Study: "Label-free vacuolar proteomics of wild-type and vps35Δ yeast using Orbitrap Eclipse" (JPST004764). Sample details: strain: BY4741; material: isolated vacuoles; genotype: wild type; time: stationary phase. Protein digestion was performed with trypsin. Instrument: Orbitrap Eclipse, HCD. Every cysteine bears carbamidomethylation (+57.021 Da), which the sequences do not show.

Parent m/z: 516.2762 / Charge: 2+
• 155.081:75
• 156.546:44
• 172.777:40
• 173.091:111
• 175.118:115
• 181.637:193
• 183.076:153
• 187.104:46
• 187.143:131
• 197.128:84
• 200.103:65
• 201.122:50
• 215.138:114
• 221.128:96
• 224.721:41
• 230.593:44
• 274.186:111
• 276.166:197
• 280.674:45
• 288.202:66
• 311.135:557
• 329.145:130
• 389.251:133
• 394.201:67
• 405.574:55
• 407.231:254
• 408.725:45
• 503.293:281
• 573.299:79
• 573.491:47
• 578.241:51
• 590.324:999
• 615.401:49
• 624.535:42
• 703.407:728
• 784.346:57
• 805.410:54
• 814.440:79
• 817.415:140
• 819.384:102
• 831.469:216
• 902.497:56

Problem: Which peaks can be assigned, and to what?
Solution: y1 +R at 175.118, y2 +T at 276.166, y3 +I at 389.251, y4 +N at 503.293, y5 +S at 590.324, y6 +L at 703.407, y7 +Q at 831.469, y8 +A at 902.497, b3 +EAQ at 329.145, y5-NH3 at 573.299, y7-NH3 at 814.440, y7-H2O++ at 407.231, b2-H2O at 183.076, b3-H2O at 311.135, a2 at 173.091, internal IT-CO at 187.143, internal IT-H2O at 197.128, internal AQ at 200.103, internal LS at 201.122, internal IT at 215.138

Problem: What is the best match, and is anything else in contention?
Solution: EAQLSNITR (prob. 0.99)